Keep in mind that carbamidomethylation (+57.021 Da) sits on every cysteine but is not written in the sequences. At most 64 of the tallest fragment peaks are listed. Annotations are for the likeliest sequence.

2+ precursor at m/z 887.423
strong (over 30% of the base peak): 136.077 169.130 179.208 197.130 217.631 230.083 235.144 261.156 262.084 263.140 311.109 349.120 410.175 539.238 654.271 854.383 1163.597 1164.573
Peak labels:
261.156 y_2 +NK
539.238 y_4 +YD
654.271 y_5 +D
854.383 y_7 +SI
1163.597 y_10 +PVL
263.140 b_2 +VY
410.175 b_3 +M(+15.99)
235.144 a_2
197.130 int PV
262.084 int M(+15.99)N
349.120 int M(+15.99)NS
136.077 Y immonium
Suggested sequence: VYM(+15.99)NSPVLSIDYDNK, 99%
Modifications: oxidation on M3 | Chemical formula: C78H120N18O27S | Calculated monoisotopic mass: 1772.8291 Da | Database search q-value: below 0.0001

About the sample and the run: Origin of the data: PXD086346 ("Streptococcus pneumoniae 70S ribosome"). The specimen is from Streptococcus pneumoniae TIGR4. The sample: strain: TIGR4; material: purified 70S ribosome; extract: in-gel trypsin digest, three gel slices. Proteolysis: trypsin. Measurements were performed with Q Exactive HF as the instrument.